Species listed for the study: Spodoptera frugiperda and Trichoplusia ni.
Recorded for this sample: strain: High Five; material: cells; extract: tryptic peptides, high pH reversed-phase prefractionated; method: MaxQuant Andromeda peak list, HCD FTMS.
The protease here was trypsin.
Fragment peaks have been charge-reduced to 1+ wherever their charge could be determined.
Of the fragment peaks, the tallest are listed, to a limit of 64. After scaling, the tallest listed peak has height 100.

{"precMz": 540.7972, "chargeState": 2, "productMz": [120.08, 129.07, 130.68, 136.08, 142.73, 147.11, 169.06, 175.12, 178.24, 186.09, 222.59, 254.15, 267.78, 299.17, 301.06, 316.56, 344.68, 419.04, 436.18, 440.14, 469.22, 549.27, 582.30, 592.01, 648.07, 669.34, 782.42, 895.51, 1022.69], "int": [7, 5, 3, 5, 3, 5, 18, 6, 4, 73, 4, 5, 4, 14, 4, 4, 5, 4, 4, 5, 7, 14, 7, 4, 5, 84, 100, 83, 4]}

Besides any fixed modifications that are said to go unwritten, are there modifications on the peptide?
None.

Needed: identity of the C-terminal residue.
R, that is, arginine.

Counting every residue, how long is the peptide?
Length: 9 residues.

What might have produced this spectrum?
1. GQIISLMYR: near certain

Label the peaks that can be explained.
136.08 -> imm(Y) | 169.06 -> b2-NH3 | 175.12 -> y1 | 186.09 -> b2 | 299.17 -> b3 | 469.22 -> y3 | 582.30 -> y4 | 669.34 -> y5 | 782.42 -> y6 | 895.51 -> y7

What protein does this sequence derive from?
Aryl hydrocarbon receptor nuclear translocator homolog (LOC118279466, A0A2H1WWN2, Spodoptera frugiperda), residues 380 to 388 (other genes whose proteins hold it: 1).

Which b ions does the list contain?
b2 and b3.

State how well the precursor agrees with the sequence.
That is an error of +0.1 ppm, since the calculated m/z is 540.7972.